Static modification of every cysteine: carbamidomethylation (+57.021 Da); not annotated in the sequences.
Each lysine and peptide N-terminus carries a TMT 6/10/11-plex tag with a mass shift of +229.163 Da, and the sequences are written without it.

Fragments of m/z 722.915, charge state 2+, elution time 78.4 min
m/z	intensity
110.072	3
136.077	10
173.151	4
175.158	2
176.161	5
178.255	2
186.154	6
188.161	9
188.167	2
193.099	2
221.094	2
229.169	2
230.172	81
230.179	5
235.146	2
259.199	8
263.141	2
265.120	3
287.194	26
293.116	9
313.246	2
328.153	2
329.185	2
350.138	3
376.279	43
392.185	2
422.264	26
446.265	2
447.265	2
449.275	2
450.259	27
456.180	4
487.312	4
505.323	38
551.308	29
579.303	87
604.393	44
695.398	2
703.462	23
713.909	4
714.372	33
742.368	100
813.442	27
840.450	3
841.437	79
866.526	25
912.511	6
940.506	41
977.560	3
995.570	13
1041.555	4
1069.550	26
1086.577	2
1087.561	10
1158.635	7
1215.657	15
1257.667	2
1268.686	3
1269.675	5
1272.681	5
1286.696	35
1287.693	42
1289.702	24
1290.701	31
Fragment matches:
| m/z | ion |
|---|---|
| 376.279 | y1 +K |
| 505.323 | y2 +E |
| 604.393 | y3 +V |
| 703.462 | y4 +V |
| 866.526 | y5 +Y |
| 995.570 | y6 +E |
| 1158.635 | y7 +Y |
| 287.194 | b1 +G |
| 450.259 | b2 +Y |
| 579.303 | b3 +E |
| 742.368 | b4 +Y |
| 841.437 | b5 +V |
| 940.506 | b6 +V |
| 1069.550 | b7 +E |
| 487.312 | y2-H2O |
| 977.560 | y6-H2O |
| 259.199 | a1 |
| 422.264 | a2 |
| 551.308 | a3 |
| 714.372 | a4 |
| 813.442 | a5 |
| 912.511 | a6 |
| 1041.555 | a7 |
| 713.909 | p-H2O++ |
| 235.146 | internal-YV-CO |
| 263.141 | internal-YV |
| 265.120 | internal-YE-CO |
| 293.116 | internal-YE |
| 392.185 | internal-EYV |
| 456.180 | internal-YEY |
| 136.077 | immonium Y |
| 230.172 | cleaved tag |
Leading candidate: GYEYVVEK (prob. 99%)
Intensity explained: 78%; Bond coverage: 7 of 7; Taxon: Desulfitobacterium hafniense; Neutral mass: 1443.815 Da; Residues the ladder does not order: none

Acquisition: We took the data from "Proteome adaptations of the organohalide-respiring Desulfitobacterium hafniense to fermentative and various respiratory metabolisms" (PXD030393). The origin of the sample is Desulfitobacterium hafniense DCB-2. The proteins underwent trypsin digestion. Tandem mass spectra were obtained on Orbitrap Fusion Lumos by means of HCD fragmentation.